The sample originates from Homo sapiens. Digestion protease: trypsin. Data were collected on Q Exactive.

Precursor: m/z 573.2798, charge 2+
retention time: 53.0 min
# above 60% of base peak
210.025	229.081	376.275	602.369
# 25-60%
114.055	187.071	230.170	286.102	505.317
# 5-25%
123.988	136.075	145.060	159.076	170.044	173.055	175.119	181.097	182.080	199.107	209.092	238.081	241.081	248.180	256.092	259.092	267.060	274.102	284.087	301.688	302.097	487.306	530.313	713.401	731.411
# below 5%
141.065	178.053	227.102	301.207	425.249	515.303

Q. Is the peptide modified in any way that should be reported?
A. Yes, as follows: acetylation on the N-terminus and a TMT 6/10/11-plex tag on K8.

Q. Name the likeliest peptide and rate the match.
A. [Acetyl]-ADGEEPEK[TMT6plex]
Certainty: 0.99
Alternatives: nothing close

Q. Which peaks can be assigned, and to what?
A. 602.369 y3, 229.081 b2, 376.275 y1, 286.102 b3, 230.170 cleaved tag, 505.317 y2, 187.071 internal GE, 114.055 b1, 302.097 internal DGE, 173.055 internal DG, 241.081 internal EE-H2O, 713.401 y4-H2O, 487.306 y2-H2O, 284.087 internal DGE-H2O, 159.076 internal GE-CO, 731.411 y4, 199.107 internal EP-CO, 259.092 internal EE, 145.060 internal DG-CO, 209.092 internal EP-H2O, 227.102 internal EP